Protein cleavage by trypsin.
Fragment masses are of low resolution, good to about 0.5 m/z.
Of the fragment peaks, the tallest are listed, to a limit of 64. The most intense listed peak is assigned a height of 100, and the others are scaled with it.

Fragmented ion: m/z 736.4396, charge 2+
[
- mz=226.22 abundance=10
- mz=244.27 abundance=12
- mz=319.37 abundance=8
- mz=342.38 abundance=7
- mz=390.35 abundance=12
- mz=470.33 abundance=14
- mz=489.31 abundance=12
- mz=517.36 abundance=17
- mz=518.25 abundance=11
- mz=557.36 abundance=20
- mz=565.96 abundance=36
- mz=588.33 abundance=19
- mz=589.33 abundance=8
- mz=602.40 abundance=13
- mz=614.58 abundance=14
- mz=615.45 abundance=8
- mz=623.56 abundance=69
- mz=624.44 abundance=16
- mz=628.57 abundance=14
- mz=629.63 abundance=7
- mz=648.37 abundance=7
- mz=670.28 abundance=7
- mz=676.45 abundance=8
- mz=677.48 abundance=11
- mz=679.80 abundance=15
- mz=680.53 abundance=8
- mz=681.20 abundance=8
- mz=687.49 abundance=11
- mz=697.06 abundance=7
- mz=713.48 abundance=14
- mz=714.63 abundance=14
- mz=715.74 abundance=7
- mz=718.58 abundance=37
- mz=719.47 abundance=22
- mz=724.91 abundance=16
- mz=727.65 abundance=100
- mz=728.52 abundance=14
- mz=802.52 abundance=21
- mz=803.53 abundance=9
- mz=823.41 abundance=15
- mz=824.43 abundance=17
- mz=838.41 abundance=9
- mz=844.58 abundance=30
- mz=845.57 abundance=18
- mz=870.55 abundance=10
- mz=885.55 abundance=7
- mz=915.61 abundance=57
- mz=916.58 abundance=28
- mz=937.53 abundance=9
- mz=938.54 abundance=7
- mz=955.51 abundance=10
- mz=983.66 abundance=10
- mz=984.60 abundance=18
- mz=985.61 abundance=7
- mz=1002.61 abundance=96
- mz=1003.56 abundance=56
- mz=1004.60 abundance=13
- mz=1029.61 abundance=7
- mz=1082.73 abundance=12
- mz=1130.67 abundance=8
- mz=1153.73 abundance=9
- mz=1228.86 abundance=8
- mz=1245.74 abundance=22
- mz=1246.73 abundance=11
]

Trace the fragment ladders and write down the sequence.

The precursor at m/z 736.4396, charge 2+, has a neutral mass of 1470.865 Da.

y series, read from the C-terminus, beginning at water plus a proton (19.018):
y(n) 319.37: +300.35 = maybe H + Y, or N + W; order not shown
y(n) 390.35: +70.98 = A
y(n) 489.31: +98.96 = V
y(n) 602.40: +113.09 = L/I
y(n) 844.58: +242.18 = maybe E + L/I, or K/Q + N; order not shown
y(n) 915.61: +71.03 = A
y(n) 1002.61: +87.00 = S
y(n) 1130.67: +128.06 = K/Q
y(n) 1245.74: +115.07 = D
The gap from the last y ion to the whole peptide (MH+) is 226.13, which corresponds to maybe E + P, or L/I + L/I; order not shown

b series, reading in from the N-terminus, initial value a proton (1.007):
b(n) 342.38: +341.37 = an open gap
b(n) 470.33: +127.95 = K/Q
b(n) 557.36: +87.03 = S
b(n) 870.55: +313.19 = an open gap
b(n) 983.66: +113.11 = L/I
b(n) 1082.73: +99.07 = V
b(n) 1153.73: +71.00 = A
The gap from the last b ion to the whole peptide (MH+, less water) is 300.13, which corresponds to maybe H + Y, or N + W; order not shown

From these steps alone: (226.13 Da)D(K/Q)SA(242.18 Da)LVA(300.35 Da). L is written for L/I.

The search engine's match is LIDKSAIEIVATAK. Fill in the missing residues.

The gap of 226.13 is LI, calculated 226.168.
The gap of 242.18 is IE, calculated 242.127.
The gap of 300.35 is TAK, calculated 300.180.
Its calculated mass is 1470.866 Da, and the precursor gives 1470.865.

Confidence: 99%
Labelled peaks: 319.37 is y3; 342.38 is b3; 390.35 is y4; 470.33 is b4; 489.31 is y5; 557.36 is b5; 565.96 is y11(2+); 602.40 is y6; 623.56 is y12(2+); 713.48 is y7-H2O or a7; 727.65 is p-H2O(2+); 844.58 is y8; 845.57 is y8 isotope; 870.55 is b8; 915.61 is y9; 916.58 is y9 isotope; 983.66 is b9; 984.60 is y10-H2O; 1002.61 is y10; 1003.56 is y10 isotope; 1082.73 is b10; 1130.67 is y11; 1153.73 is b11; 1245.74 is y12; 1246.73 is y12 isotope